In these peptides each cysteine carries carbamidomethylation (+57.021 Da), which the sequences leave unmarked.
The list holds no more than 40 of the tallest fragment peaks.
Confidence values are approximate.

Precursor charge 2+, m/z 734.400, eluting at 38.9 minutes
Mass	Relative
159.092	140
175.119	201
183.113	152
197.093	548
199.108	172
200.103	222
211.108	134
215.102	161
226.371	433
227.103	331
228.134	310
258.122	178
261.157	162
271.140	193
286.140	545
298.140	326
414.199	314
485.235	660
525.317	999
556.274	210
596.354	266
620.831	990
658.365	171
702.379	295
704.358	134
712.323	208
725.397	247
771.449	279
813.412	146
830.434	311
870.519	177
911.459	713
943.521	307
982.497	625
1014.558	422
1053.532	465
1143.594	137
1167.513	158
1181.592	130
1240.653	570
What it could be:
* LNPEALQAEQLNK, probability 0.90
Chemical formula: C63H106N18O22 | Calculated mass: 1466.7729 Da | Matched intensity: 36% | Cleavages seen: 7 of 12 | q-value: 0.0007 | Protein: Zinc finger transcription factor Trps1 (TRPS1, Q9UHF7) | Position in protein: 953-965 | Measured neutral mass: 1466.785 Da
Peak assignments: 211.108 -> b2-NH3; 228.134 -> b2; 261.157 -> y2; 298.140 -> int. PEA; 485.235 -> int. EQLN; 620.831 -> y11^2; 702.379 -> y6; 813.412 -> y7-NH3; 830.434 -> y7; 943.521 -> y8; 1014.558 -> y9; 1143.594 -> y10; 1240.653 -> y11

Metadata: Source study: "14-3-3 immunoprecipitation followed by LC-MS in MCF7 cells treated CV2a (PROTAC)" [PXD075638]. The analysed material came from Homo sapiens. The study tests whether a molecular glue-based PROTAC (CV2a), linking a 14-3-3/ERα stabilizer to a VHL ligand, stabilizes the 14-3-3/ERα complex in cells. MCF7 cells were treated with vehicle (DMSO) or 10 µM CV2a for 6 or 24 h, and endogenous 14-3-3 was immunoprecipitated and its interactors were profiled by label-free LC-MS/MS. The sample: strain: MCF7; material: cells; extract: pan-14-3-3 immunoprecipitation. Proteins were digested with trypsin. Spectra from Orbitrap Exploris 480, fragmentation method HCD.